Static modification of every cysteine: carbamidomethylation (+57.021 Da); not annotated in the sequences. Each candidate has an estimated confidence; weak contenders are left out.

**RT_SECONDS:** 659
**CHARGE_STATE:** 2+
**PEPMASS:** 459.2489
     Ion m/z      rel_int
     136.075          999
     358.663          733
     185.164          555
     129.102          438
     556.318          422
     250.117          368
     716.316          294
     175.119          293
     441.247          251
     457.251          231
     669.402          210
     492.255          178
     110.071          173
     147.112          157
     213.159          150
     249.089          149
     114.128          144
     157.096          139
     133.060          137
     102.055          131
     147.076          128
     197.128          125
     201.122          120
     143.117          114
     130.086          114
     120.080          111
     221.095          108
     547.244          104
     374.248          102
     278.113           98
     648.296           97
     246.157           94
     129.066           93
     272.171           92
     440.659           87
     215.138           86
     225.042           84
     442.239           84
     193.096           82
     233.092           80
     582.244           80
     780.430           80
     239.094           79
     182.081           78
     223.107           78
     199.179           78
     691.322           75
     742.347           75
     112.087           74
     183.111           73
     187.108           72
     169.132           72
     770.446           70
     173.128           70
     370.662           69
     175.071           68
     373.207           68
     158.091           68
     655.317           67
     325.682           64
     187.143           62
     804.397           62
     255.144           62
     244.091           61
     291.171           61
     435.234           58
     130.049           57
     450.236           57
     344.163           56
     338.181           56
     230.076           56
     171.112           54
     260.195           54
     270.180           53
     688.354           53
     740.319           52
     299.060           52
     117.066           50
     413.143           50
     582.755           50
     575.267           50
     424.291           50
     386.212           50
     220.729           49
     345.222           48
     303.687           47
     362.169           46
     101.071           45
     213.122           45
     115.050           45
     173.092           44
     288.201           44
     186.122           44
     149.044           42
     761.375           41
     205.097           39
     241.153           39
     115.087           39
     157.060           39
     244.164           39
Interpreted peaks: imm. R-NH3 at 112.087, y1-NH3+ at 158.091, y1+ at 175.119, a2+ at 221.095, b2+ at 249.089, y2-NH3+ at 255.144, y2+ at 272.171, b3-H2O+ at 344.163, b3+ at 362.169, y3+ at 386.212, precursor-H2O++ at 450.236, y4+ at 457.251, y5+ at 556.318, y6+ at 669.402, y7+ at 770.446
Best hit: M(ox)TIVANPR, 99%
Chemical formula: C38H68N12O12S
Calculated monoisotopic mass: 916.4800 Da
Precursor mass error: +3.5 ppm
Share of listed intensity explained: 17%
Cleavage: one end was not made by the enzyme
Residues whose order the peaks leave open: none

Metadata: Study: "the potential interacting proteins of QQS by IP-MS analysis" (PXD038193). The sample was sourced from Arabidopsis thaliana. Sample details: material: anthers; time: flower stage 12-15; genotype: wild type; extract: anti-GFP immunoprecipitation. enzyme=trypsin. Fragment spectra were generated by HCD and measured on LTQ.